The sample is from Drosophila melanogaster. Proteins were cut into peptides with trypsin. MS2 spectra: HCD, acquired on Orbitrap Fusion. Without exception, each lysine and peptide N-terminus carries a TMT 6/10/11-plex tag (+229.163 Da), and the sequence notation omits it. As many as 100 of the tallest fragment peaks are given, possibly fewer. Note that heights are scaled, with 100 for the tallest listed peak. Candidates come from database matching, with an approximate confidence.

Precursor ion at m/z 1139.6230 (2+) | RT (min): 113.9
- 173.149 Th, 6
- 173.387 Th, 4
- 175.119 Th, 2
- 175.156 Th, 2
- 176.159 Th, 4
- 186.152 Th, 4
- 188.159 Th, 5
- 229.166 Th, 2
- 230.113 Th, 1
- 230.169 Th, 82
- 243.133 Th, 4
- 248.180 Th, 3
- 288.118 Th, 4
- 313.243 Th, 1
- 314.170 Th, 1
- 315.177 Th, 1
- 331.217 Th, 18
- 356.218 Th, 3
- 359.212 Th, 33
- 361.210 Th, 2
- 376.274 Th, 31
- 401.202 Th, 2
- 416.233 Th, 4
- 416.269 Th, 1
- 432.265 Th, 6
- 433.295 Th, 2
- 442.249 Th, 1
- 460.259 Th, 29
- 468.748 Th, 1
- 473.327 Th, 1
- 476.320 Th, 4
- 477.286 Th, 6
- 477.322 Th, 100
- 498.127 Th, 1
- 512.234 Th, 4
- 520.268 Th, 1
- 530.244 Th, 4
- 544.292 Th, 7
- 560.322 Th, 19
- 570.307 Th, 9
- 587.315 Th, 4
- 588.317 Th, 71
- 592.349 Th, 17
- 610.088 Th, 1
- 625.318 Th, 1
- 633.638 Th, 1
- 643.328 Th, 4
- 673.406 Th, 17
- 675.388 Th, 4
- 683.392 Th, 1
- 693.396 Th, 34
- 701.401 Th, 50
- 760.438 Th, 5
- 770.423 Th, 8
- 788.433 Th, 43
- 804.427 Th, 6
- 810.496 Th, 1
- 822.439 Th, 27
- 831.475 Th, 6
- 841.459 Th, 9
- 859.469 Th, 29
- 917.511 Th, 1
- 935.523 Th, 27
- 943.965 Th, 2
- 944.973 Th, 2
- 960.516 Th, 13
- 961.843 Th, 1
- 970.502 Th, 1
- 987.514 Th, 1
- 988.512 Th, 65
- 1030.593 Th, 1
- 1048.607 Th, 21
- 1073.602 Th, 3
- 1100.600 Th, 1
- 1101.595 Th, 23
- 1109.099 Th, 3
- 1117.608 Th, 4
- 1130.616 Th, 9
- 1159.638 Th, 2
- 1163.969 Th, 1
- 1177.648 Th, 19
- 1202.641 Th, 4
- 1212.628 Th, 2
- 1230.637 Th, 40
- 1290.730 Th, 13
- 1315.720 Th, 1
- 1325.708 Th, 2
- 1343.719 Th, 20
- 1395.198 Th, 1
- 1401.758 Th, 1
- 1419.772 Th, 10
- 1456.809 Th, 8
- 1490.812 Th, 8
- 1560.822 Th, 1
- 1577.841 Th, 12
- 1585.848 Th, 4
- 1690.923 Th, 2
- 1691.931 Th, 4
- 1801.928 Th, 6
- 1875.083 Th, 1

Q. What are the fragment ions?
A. y1 at 376.274; y2 at 477.322; y3 at 592.349; y4 at 693.396; y5 at 822.439; y6 at 935.523; y7 at 1048.607; y8 at 1177.648; y9 at 1290.730; y10 at 1419.772; y11 at 1490.812; y12 at 1577.841; y13 at 1690.923; y15 2+ at 960.516; b1 at 359.212; b2 at 460.259; b3 at 588.317; b4 at 701.401; b5 at 788.433; b6 at 859.469; b7 at 988.512; b8 at 1101.595; b9 at 1230.637; b10 at 1343.719; b11 at 1456.809; b12 at 1585.848; b14 at 1801.928; y4-H2O at 675.388; y5-H2O at 804.427; y6-H2O at 917.511; y7-H2O at 1030.593; y8-H2O at 1159.638; y10-H2O at 1401.758; y12-NH3 at 1560.822; b2-H2O at 442.249; b3-H2O at 570.307; b4-H2O at 683.392; b5-H2O at 770.423; b6-H2O at 841.459; b7-H2O at 970.502; b9-H2O at 1212.628; b10-H2O at 1325.708; a1 at 331.217; a2 at 432.265; a3 at 560.322; a4 at 673.406; a5 at 760.438; a6 at 831.475; a8 at 1073.602; a9 at 1202.641; a10 at 1315.720; p-H2O 2+ at 1130.616; TQ internal at 230.113; EI internal at 243.133; SAE internal at 288.118; AEI internal at 314.170; IEL internal at 356.218; LSAE internal at 401.202; whole tag at 230.169

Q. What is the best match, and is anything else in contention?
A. ETQLSAEIELLETDTK
Reliability: 99%

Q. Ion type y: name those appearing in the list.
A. y1, y2, y3, y4, y5, y6, y7, y8, y9, y10, y11, y12, y13 and y15.

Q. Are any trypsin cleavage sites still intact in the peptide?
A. There are none.

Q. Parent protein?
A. Adaptor protein complex 2, mu subunit, isoform A (AP-2mu, O62530), residues 365 to 380.

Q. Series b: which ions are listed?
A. b1, b2, b3, b4, b5, b6, b7, b8, b9, b10, b11, b12 and b14.